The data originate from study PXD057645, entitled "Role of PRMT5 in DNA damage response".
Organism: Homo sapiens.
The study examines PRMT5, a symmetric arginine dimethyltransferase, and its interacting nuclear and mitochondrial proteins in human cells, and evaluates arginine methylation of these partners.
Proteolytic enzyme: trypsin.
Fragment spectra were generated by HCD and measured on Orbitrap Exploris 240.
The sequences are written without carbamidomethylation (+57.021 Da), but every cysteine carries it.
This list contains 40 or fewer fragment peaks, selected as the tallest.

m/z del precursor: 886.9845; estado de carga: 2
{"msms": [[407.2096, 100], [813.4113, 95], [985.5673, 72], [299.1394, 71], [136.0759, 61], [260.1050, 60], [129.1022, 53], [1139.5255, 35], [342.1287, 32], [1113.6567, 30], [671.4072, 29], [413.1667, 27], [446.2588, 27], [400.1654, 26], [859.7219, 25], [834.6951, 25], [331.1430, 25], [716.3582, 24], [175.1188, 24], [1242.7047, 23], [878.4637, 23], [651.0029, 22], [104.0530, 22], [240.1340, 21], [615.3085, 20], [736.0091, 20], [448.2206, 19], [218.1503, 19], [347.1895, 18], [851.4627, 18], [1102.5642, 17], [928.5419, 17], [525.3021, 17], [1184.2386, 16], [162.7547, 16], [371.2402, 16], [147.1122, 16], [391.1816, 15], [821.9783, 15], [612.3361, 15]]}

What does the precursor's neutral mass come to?
(m/z − 1.00728) × 2 = 1771.954 Da.

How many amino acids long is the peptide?
A total of 17 residues.

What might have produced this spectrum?
  MQASIEKGGSLPKVEAK: 99%

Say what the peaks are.
104.05	Imm-M
129.10	y1-H2O
147.11	y1
218.15	y2
260.11	b2
331.14	b3
347.19	y3
400.17	b4-H2O
446.26	y4
525.30	internal PKVEA
671.41	y6
878.46	parent-NH3 2+
928.54	y9
985.57	y10
1102.56	b11
1113.66	y11
1242.70	y12

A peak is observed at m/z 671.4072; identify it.
mz=671.4072; ion=y6; description=the last 6 residues (PKVEAK), charge 1+

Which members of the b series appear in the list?
b2, b3 and b11.

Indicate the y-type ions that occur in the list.
y1, y2, y3, y4, y6, y9, y10, y11 and y12.